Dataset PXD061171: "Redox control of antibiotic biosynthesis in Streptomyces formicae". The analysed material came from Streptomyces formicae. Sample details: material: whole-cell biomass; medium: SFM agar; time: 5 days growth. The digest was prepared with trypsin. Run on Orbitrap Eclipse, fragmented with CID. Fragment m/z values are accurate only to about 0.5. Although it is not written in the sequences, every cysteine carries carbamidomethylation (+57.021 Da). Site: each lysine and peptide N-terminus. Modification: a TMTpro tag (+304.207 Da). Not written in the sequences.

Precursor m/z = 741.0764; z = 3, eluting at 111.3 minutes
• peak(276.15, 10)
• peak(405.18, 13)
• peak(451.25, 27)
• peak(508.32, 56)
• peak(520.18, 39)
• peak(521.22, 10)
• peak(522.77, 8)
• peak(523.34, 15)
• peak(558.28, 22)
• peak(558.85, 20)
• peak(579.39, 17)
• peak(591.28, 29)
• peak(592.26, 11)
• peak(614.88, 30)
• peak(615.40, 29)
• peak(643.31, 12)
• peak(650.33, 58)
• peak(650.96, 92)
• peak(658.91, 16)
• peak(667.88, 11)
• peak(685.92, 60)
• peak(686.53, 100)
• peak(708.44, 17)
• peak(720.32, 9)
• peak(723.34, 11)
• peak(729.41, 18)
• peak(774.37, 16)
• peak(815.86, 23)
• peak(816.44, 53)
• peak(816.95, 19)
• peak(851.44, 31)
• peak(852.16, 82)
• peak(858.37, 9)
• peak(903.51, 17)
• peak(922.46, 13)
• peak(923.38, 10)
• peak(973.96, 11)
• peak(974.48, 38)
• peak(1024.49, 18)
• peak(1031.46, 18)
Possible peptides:
1) NTTAPALAALAALFADETR [90%]
Mods: only the fixed ones
Formula: C92[13C]7H162N24[15N]2O31
Share of listed intensity explained: 35%
Bonds covered: 9 of 18
Protein match: Transcriptional regulator, ArsR family (KY5_1567, A0A291Q513)
Location: 8-26
Taxon: Streptomyces formicae
Neutral mass: 2220.207 Da
Residues the ladder does not order: N1-A9, L13-F14
Peak assignments:
276.15,y2
405.18,y3
520.18,y4
521.22,y4 13C
558.28,b9^2+
591.28,y5
592.26,y5 13C
614.88,b10^2+
650.33,b11^2+
685.92,b12^2+
720.32,y6-H2O
816.44,b14^2+
922.46,y8
973.96,b17^2+
1024.49,b18^2+